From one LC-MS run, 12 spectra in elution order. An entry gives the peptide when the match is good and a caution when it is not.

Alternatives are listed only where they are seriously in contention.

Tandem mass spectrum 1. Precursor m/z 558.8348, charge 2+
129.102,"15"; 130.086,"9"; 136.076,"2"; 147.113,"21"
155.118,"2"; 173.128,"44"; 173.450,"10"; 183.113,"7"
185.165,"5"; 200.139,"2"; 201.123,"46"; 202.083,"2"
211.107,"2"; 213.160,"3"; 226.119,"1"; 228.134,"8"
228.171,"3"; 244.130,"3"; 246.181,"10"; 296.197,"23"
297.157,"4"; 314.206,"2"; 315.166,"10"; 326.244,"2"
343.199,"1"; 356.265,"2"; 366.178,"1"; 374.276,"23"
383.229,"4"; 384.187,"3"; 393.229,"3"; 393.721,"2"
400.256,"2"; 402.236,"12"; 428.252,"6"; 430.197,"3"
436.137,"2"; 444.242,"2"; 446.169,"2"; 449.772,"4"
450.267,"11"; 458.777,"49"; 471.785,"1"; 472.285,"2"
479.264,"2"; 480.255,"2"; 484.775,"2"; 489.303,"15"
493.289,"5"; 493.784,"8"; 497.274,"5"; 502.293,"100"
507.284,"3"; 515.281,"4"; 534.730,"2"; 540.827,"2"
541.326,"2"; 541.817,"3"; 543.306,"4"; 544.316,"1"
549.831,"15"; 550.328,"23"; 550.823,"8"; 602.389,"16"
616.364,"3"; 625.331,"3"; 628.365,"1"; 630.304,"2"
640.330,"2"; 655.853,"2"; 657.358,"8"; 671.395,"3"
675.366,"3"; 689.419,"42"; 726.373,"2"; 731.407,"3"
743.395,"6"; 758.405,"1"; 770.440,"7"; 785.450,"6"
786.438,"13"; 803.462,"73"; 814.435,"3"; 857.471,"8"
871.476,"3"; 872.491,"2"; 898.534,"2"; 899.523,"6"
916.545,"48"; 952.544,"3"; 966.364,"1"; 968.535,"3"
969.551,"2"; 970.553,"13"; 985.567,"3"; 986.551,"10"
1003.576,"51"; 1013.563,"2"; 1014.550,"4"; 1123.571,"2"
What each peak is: 129.102 -> y1-H2O; 130.086 -> y1-NH3; 147.113 -> y1; 173.128 -> a2; 183.113 -> b2-H2O; 200.139 -> internal LN-CO; 201.123 -> b2; 202.083 -> internal NS; 228.134 -> internal LN; 228.171 -> y2-H2O; 244.130 -> internal DK; 246.181 -> y2; 296.197 -> b3-H2O; 297.157 -> internal SLN-H2O; 314.206 -> b3; 315.166 -> internal SLN; 343.199 -> internal DKV; 356.265 -> y3-H2O; 374.276 -> y3; 393.229 -> y7-H2O^2; 393.721 -> y7-NH3^2; 400.256 -> a4; 402.236 -> y7^2; 428.252 -> b4; 430.197 -> internal NSID; 444.242 -> internal SIDK; 449.772 -> y8-H2O^2; 450.267 -> y8-NH3^2; 458.777 -> y8^2; 489.303 -> y4; 493.289 -> y9-H2O^2; 493.784 -> y9-NH3^2; 497.274 -> b5-H2O; 502.293 -> y9^2; 515.281 -> b5; 549.831 -> precursor-H2O^2; 550.328 -> precursor-NH3^2; 602.389 -> y5; 628.365 -> b6; 689.419 -> y6; 726.373 -> b7-NH3; 743.395 -> b7; 785.450 -> y7-H2O; 786.438 -> y7-NH3; 803.462 -> y7; 898.534 -> y8-H2O; 899.523 -> y8-NH3; 916.545 -> y8; 952.544 -> b9-H2O; 970.553 -> b9; 985.567 -> y9-H2O; 986.551 -> y9-NH3; 1003.576 -> y9
Best match: ISLNSIDKVK (confidence 0.99)
Formula: C49H89N13O16 | Calculated mass: 1115.6550 Da

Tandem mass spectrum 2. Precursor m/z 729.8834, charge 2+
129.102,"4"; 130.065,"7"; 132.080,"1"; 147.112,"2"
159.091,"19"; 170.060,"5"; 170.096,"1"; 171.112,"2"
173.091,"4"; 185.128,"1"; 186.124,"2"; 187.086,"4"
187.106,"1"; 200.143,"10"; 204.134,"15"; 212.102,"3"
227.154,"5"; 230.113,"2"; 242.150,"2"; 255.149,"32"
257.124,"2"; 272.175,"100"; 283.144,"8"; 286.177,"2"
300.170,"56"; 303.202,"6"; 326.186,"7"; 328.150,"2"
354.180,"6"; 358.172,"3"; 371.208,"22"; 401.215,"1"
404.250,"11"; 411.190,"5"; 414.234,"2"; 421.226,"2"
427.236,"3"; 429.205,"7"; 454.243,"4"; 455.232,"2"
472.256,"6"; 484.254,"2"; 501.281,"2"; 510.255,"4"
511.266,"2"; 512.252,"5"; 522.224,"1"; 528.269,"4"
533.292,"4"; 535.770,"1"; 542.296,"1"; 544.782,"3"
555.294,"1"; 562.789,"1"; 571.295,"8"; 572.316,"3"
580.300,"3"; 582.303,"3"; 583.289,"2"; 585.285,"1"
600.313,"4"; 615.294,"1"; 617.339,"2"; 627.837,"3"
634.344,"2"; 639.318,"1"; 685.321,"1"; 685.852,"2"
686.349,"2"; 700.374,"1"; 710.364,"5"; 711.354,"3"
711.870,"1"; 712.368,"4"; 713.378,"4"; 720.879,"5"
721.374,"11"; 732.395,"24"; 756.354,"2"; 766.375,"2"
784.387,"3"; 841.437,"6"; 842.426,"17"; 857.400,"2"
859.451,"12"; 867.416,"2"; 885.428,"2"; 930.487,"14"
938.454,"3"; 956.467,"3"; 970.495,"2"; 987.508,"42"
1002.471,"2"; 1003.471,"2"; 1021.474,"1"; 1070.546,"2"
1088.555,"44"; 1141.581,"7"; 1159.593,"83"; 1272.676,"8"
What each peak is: 129.102 -> y1-H2O; 147.112 -> y1; 159.091 -> imm W; 173.091 -> internal AT; 185.128 -> internal LA; 186.124 -> y2-H2O; 187.106 -> y2-NH3; 204.134 -> y2; 212.102 -> internal ATG-H2O; 230.113 -> internal ATG; 257.124 -> internal GAQ; 272.175 -> a2; 286.177 -> y3-NH3; 300.170 -> b2; 303.202 -> y3; 328.150 -> internal PTE; 358.172 -> internal TGAQ; 371.208 -> b3; 404.250 -> y4; 421.226 -> y8-H2O^2; 454.243 -> b4-H2O; 472.256 -> b4; 511.266 -> b5-H2O; 528.269 -> internal PTETV; 533.292 -> y5; 544.782 -> y11^2; 571.295 -> y12-H2O^2; 572.316 -> a6; 580.300 -> y12^2; 582.303 -> b6-H2O; 585.285 -> internal PTETVG; 600.313 -> b6; 627.837 -> y13-H2O^2; 634.344 -> y6; 710.364 -> b7-H2O; 713.378 -> y7-H2O; 720.879 -> precursor-H2O^2; 721.374 -> precursor-NH3^2; 841.437 -> y8-H2O; 842.426 -> y8-NH3; 859.451 -> y8; 930.487 -> y9; 987.508 -> y10; 1070.546 -> y11-H2O; 1088.555 -> y11; 1141.581 -> y12-H2O; 1159.593 -> y12; 1272.676 -> y13
Best match: WLATGAQPTETVGK (confidence 0.65); or WIATGAQPTETVGK (confidence 0.35)
The I/L forms fit the peaks equally well.

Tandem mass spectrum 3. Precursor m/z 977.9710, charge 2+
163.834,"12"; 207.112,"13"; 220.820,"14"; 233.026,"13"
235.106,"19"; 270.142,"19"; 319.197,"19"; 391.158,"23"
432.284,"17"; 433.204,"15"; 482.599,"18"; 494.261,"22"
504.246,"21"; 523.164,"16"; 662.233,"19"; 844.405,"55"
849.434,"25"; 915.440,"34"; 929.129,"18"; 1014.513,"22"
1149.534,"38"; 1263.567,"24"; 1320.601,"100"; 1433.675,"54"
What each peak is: 207.112 -> a2; 235.106 -> b2; 319.197 -> y3; 391.158 -> b4-H2O; 432.284 -> y4; 504.246 -> b5-H2O; 849.434 -> y8; 1149.534 -> y11; 1263.567 -> y12; 1320.601 -> y13; 1433.675 -> y14
Best match: YASSILGNGNESDQSLTAK (confidence 0.90)
Formula: C81H131N23O33 | Calculated mass: 1953.9280 Da | Protein's organism: Enterocloster hominis

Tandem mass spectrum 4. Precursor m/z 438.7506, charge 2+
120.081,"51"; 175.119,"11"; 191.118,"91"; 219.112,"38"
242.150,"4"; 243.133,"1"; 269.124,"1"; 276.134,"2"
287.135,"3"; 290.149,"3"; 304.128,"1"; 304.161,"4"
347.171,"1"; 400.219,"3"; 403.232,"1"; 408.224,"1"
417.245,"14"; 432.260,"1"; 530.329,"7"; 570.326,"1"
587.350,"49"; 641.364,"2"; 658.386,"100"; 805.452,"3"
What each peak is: 120.081 -> imm F; 175.119 -> y1; 191.118 -> a2; 219.112 -> b2; 242.150 -> internal AGL; 243.133 -> internal LE; 276.134 -> internal FAG; 287.135 -> y2-NH3; 290.149 -> b3; 304.161 -> y2; 347.171 -> b4; 400.219 -> y3-NH3; 403.232 -> y7^2; 417.245 -> y3; 530.329 -> y4; 570.326 -> y5-NH3; 587.350 -> y5; 641.364 -> y6-NH3; 658.386 -> y6; 805.452 -> y7
Best match: AFAGLLER (confidence 0.99)
Formula: C40H65N11O11 | Calculated mass: 875.4865 Da

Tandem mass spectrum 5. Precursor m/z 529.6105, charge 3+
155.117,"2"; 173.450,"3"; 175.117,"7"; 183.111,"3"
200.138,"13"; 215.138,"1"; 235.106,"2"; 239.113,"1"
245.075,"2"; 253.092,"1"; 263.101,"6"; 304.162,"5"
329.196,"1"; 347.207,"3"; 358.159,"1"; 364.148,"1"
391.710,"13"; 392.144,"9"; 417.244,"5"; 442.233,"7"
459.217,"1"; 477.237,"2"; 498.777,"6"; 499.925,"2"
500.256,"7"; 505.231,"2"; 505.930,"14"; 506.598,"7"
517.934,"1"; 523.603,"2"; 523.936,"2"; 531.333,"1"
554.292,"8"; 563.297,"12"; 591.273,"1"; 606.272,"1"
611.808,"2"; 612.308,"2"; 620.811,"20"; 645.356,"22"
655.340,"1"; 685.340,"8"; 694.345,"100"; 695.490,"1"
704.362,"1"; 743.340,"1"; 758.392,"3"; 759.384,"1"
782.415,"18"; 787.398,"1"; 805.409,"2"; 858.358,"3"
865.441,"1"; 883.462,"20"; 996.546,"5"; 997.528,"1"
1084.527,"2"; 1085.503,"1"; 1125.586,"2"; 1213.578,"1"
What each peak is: 175.117 -> y1; 183.111 -> b2-NH3; 200.138 -> b2; 215.138 -> internal LT; 235.106 -> internal FD-CO; 239.113 -> internal TH; 245.075 -> internal DE; 253.092 -> internal HD; 263.101 -> internal FD; 304.162 -> y2; 329.196 -> b3-H2O; 347.207 -> b3; 358.159 -> internal DEL; 391.710 -> y6^2; 392.144 -> internal FDE; 417.244 -> y3; 442.233 -> y7^2; 498.777 -> y8^2; 505.231 -> internal FDEL; 505.930 -> y12^3; 523.603 -> precursor-H2O^3; 523.936 -> precursor-NH3^3; 554.292 -> y9-H2O^2; 563.297 -> y9^2; 591.273 -> b5; 611.808 -> y10-H2O^2; 612.308 -> y10-H2O^2 iso1; 620.811 -> y10^2; 645.356 -> y5; 685.340 -> y11-H2O^2; 694.345 -> y11^2; 704.362 -> b6; 758.392 -> y12^2; 782.415 -> y6; 787.398 -> b7-H2O; 805.409 -> b7; 883.462 -> y7; 996.546 -> y8; 1125.586 -> y9
Best match: AKFDELTHDLIER (confidence 0.99)
Formula: C70H111N19O23 | Calculated mass: 1585.8100 Da

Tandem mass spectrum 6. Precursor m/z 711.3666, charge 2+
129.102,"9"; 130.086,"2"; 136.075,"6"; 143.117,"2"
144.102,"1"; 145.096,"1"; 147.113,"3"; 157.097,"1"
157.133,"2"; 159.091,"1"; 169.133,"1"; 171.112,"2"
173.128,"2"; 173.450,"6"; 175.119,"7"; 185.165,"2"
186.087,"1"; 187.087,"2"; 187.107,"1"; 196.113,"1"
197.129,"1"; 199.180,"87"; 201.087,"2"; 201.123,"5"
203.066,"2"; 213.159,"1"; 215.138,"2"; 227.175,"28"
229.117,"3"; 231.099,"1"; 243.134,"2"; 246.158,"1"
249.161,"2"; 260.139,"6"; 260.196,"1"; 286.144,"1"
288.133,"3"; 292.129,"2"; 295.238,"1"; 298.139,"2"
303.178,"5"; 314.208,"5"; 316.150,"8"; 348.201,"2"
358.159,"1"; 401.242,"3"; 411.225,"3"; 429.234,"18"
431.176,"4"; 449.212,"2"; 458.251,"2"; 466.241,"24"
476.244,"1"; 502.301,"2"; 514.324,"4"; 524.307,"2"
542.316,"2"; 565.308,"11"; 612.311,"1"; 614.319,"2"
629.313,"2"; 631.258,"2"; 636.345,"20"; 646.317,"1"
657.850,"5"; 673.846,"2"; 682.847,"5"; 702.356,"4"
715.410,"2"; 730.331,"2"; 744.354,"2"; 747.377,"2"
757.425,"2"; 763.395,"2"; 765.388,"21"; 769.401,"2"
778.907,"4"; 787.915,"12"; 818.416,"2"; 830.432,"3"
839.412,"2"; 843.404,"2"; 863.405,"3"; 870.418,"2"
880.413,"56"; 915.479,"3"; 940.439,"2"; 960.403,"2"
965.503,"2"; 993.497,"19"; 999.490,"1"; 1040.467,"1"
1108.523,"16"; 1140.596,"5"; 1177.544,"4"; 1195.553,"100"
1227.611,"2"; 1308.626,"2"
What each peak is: 136.075 -> imm Y; 143.117 -> internal AV-CO; 171.112 -> internal AV; 173.128 -> internal IS-CO; 175.119 -> y1; 199.180 -> a2; 201.087 -> internal EA; 201.123 -> internal IS; 203.066 -> internal SD; 227.175 -> b2; 229.117 -> internal DI; 292.129 -> internal YQ; 298.139 -> internal ISD-H2O; 303.178 -> y2; 314.208 -> b3; 316.150 -> internal ISD; 358.159 -> internal IDE; 401.242 -> a4; 411.225 -> b4-H2O; 429.234 -> b4; 431.176 -> internal SDID; 449.212 -> y3-NH3; 466.241 -> y3; 514.324 -> a5; 524.307 -> b5-H2O; 542.316 -> b5; 565.308 -> y4; 636.345 -> y5; 646.317 -> y11-NH3^2; 702.356 -> precursor-H2O^2; 747.377 -> y6-H2O; 765.388 -> y6; 839.412 -> b8-H2O; 880.413 -> y7; 993.497 -> y8; 1108.523 -> y9; 1177.544 -> y10-H2O; 1195.553 -> y10; 1308.626 -> y11
Best match: LISDIDEAVYQR (confidence 0.99)
Formula: C62H100N16O22 | Calculated mass: 1420.7198 Da | Protein's organism: [Clostridium] asparagiforme

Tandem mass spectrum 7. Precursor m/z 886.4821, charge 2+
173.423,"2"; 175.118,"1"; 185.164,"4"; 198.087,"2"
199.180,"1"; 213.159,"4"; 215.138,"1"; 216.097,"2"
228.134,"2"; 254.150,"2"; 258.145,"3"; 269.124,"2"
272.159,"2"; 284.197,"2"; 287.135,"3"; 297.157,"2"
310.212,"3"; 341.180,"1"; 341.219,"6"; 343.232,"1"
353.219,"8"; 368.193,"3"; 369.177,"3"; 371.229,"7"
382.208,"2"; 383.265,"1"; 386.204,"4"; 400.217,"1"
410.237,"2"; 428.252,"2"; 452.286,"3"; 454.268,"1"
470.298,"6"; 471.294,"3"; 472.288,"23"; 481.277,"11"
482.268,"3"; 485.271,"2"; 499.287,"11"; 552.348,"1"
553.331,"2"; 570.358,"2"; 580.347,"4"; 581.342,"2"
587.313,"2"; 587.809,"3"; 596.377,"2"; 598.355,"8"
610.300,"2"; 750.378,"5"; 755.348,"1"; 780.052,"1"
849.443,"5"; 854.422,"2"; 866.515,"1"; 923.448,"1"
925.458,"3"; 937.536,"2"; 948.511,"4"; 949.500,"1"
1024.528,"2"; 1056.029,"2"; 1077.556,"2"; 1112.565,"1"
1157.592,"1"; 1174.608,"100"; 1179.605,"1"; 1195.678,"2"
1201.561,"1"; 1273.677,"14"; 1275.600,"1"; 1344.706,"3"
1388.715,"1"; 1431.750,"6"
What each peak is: 175.118 -> y1; 185.164 -> a2; 198.087 -> internal QS-H2O; 213.159 -> b2; 216.097 -> internal QS; 228.134 -> internal VQ; 258.145 -> internal SAV; 269.124 -> internal QSA-H2O; 287.135 -> internal QSA; 341.219 -> b3; 386.204 -> internal VQSA; 410.237 -> b4-H2O; 428.252 -> b4; 471.294 -> a5; 472.288 -> y4; 481.277 -> b5-H2O; 499.287 -> b5; 570.358 -> a6; 580.347 -> b6-H2O; 587.313 -> y5; 587.809 -> y10^2; 598.355 -> b6; 750.378 -> y6; 849.443 -> y7; 948.511 -> y8; 1077.556 -> y9; 1157.592 -> y10-NH3; 1174.608 -> y10; 1273.677 -> y11; 1344.706 -> y12; 1431.750 -> y13
Best match: LVQSAVPEVVYDPISR (confidence 0.99)
Formula: C80H130N20O25 | Calculated mass: 1770.9516 Da | Protein's organism: Enterocloster citroniae

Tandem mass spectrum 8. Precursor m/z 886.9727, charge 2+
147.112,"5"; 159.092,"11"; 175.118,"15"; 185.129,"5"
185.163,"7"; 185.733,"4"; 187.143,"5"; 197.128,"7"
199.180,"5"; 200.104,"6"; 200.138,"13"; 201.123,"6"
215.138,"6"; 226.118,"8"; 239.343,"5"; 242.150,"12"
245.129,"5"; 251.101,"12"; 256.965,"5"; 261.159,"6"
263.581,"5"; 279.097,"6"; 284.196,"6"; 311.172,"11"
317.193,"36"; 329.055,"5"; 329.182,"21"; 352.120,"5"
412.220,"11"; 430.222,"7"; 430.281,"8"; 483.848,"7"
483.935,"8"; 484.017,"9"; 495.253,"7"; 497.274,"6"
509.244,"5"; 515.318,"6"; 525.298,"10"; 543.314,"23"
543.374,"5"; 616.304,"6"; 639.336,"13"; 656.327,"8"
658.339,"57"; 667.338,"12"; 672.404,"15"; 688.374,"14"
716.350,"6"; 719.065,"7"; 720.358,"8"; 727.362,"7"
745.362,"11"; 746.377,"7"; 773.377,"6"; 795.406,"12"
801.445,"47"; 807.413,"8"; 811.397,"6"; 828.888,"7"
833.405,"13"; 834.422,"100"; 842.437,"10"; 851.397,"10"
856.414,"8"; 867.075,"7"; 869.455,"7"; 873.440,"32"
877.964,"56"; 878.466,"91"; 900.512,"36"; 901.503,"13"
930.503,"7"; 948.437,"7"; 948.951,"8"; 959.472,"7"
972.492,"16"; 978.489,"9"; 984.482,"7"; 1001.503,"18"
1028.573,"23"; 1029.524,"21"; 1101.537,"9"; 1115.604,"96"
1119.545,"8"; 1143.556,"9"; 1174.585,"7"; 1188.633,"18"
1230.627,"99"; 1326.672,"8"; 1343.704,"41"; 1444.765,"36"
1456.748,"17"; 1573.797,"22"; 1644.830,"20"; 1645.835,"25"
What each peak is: 175.118 -> y1; 185.129 -> internal IA; 187.143 -> internal TL-CO; 197.128 -> internal TL-H2O; 200.138 -> b2; 215.138 -> internal TL; 311.172 -> b3-H2O; 317.193 -> y3; 329.182 -> b3; 412.220 -> b4-H2O; 430.222 -> b4; 430.281 -> y4; 515.318 -> a5; 525.298 -> b5-H2O; 543.314 -> b5; 658.339 -> b6; 672.404 -> y6; 720.358 -> b13-NH3^2; 727.362 -> b7-H2O; 745.362 -> b7; 801.445 -> y7; 856.414 -> b8-NH3; 873.440 -> b8; 877.964 -> precursor-H2O^2; 878.466 -> precursor-NH3^2; 900.512 -> y8; 972.492 -> b9; 1028.573 -> y9; 1101.537 -> b10; 1115.604 -> y10; 1230.627 -> y11; 1326.672 -> y12-NH3; 1343.704 -> y12; 1444.765 -> y13; 1456.748 -> b13; 1573.797 -> y14; 1644.830 -> y15; 1645.835 -> y15 iso1
Best match: KAETLDSQVEELIAAR (confidence 0.99)
Formula: C75H129N21O28 | Calculated mass: 1771.9316 Da | Protein's organism: [Clostridium] asparagiforme

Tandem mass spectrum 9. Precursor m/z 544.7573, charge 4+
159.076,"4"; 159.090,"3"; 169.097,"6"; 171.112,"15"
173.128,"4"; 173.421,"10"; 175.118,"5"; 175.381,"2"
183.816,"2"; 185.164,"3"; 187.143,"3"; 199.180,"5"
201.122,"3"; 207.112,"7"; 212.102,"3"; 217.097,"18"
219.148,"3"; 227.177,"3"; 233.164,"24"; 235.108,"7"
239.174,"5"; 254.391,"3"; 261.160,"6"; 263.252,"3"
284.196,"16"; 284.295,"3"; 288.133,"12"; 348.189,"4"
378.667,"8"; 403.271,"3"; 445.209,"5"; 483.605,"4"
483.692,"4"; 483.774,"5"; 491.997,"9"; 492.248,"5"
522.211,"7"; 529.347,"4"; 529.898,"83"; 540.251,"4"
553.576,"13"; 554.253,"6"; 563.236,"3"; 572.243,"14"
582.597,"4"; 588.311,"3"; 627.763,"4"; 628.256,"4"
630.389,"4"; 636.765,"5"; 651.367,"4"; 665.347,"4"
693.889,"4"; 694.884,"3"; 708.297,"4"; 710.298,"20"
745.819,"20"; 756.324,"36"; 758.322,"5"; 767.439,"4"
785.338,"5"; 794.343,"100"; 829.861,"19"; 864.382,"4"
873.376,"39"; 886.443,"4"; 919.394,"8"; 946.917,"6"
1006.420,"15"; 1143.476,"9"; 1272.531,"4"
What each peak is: 159.076 -> internal SA; 159.090 -> imm W; 169.097 -> internal AP; 171.112 -> b2; 175.118 -> y1; 199.180 -> internal LL-CO; 207.112 -> internal FS-CO; 217.097 -> internal FS-H2O; 227.177 -> internal LL; 233.164 -> internal LF-CO; 235.108 -> internal FS; 261.160 -> internal LF; 284.196 -> b3; 348.189 -> internal LFS; 378.667 -> y5^2; 445.209 -> internal PAFE; 522.211 -> y3; 529.898 -> y12^3; 540.251 -> precursor-H2O^4; 553.576 -> y13^3; 563.236 -> y8-H2O^2; 572.243 -> y8^2; 627.763 -> y9-H2O^2; 628.256 -> y9-NH3^2; 636.765 -> y9^2; 710.298 -> y10^2; 745.819 -> y11^2; 756.324 -> y5; 785.338 -> y12-H2O^2; 794.343 -> y12^2; 829.861 -> y13^2; 864.382 -> y14-H2O^2; 873.376 -> y14^2; 919.394 -> y6; 946.917 -> y15^2; 1006.420 -> y7; 1143.476 -> y8; 1272.531 -> y9
Best match: GLLFSAPAFEHSYPHC[+58.0055]WR (confidence 0.90)
Protein's organism: [Clostridium] asparagiforme

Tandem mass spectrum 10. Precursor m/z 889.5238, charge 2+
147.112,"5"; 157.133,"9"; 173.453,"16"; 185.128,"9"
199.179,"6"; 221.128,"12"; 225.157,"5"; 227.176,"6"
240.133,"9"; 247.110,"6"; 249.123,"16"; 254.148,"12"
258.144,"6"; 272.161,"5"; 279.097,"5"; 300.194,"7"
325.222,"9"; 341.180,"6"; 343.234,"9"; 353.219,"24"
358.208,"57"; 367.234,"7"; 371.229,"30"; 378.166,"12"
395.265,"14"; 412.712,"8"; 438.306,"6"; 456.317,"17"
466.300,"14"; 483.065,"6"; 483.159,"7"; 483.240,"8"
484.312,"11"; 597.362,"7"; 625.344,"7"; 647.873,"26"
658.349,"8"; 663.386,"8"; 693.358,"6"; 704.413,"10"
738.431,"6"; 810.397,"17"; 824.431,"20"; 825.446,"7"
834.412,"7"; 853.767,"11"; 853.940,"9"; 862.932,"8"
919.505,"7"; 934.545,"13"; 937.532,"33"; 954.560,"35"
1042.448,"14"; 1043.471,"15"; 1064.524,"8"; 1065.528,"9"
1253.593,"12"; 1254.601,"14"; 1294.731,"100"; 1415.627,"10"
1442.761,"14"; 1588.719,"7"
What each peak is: 147.112 -> y1; 157.133 -> a2; 185.128 -> b2; 199.179 -> internal LI-CO; 227.176 -> internal LI; 240.133 -> internal ASV-H2O; 254.148 -> b3-H2O; 258.144 -> internal ASV; 272.161 -> b3; 341.180 -> y4-NH3; 343.234 -> a4; 353.219 -> b4-H2O; 358.208 -> y4; 367.234 -> internal VLPG; 371.229 -> b4; 456.317 -> a5; 466.300 -> b5-H2O; 484.312 -> b5; 597.362 -> internal PSSVLI; 647.873 -> y14^2; 704.413 -> y15^2; 937.532 -> y10-NH3; 954.560 -> y10; 1294.731 -> y14
Best match: LASVLPGSVPSSVLIPGGK (confidence 0.90)
Formula: C81H140N20O24 | Calculated mass: 1777.0349 Da | Protein's organism: [Clostridium] asparagiforme

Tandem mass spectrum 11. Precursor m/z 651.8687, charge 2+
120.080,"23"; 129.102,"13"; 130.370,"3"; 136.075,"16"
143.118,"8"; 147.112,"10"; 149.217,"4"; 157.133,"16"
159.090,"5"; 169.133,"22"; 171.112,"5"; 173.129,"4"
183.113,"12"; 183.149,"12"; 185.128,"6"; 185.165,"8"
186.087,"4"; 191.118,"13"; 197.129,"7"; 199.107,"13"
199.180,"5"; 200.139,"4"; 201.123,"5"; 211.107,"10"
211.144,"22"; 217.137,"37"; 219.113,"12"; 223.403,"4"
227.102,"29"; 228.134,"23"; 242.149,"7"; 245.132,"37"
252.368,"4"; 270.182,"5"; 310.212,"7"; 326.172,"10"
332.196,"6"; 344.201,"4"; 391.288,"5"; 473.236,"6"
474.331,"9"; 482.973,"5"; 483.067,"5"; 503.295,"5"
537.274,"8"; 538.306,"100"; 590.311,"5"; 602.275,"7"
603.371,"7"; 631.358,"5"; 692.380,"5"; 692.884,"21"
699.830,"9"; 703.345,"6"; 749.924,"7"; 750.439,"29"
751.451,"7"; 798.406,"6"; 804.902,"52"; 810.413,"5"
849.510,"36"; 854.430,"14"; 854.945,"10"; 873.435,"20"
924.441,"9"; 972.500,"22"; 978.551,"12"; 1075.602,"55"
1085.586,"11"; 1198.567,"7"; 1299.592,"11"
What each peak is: 120.080 -> imm F; 129.102 -> y1-H2O; 147.112 -> y1; 200.139 -> a2; 211.107 -> b2-NH3; 228.134 -> b2; 326.172 -> internal PEV; 473.236 -> internal PEVF; 474.331 -> y4; 538.306 -> y9^2; 603.371 -> y5; 750.439 -> y6; 849.510 -> y7; 978.551 -> y8; 1075.602 -> y9
Best match: INPEVFETILK (confidence 0.99)
Formula: C61H99N13O18 | Calculated mass: 1301.7231 Da | Protein's organism: Enterocloster hominis

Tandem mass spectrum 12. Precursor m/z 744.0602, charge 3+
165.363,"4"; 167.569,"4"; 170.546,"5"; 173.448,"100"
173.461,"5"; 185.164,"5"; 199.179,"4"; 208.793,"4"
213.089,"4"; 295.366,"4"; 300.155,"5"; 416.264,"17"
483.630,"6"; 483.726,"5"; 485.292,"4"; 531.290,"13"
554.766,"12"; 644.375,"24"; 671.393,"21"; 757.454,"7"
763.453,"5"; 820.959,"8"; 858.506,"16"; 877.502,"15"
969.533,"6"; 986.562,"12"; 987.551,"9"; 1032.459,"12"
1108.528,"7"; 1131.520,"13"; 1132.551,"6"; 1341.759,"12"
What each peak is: 185.164 -> a2; 300.155 -> internal LDA; 416.264 -> y4; 531.290 -> y5; 644.375 -> y6; 757.454 -> y7; 820.959 -> y15^2; 858.506 -> y8; 969.533 -> y9-NH3; 986.562 -> y9; 1032.459 -> b9; 1131.520 -> b10
Best match: VLTEM[Oxidation]TPDEVIQTLLDAGLR (confidence 0.90)
Formula: C96H164N24O34S | Calculated mass: 2229.1562 Da | Protein's organism: [Clostridium] asparagiforme

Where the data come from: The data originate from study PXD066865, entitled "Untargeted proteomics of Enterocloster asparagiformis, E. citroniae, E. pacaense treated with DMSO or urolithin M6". Conditions of this sample: material: cell lysate; treatment: vehicle (DMSO); time: 4 h. The digest was prepared with trypsin. The instrument was Orbitrap Fusion.